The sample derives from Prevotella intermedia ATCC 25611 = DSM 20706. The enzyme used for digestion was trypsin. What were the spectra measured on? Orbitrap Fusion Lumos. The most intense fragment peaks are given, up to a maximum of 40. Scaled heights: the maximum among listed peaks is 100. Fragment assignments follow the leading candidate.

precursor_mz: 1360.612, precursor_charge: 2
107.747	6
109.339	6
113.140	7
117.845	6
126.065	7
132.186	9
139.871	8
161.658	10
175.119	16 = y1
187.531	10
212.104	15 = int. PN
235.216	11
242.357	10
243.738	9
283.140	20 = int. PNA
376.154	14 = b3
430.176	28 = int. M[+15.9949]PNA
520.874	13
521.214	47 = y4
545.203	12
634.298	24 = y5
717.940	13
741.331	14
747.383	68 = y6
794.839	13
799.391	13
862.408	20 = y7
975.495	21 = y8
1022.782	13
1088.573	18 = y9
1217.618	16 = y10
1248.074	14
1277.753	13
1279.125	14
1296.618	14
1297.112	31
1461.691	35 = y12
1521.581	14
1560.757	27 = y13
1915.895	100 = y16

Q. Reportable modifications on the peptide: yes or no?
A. Yes, it bears oxidation on M3, oxidation on M7 and carbamidomethylation on C21.

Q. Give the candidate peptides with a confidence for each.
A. IDM[+15.9949]PNAM[+15.9949]PEEVEDEIIDLIGC[+57.0215]ER
Assignment confidence: 99%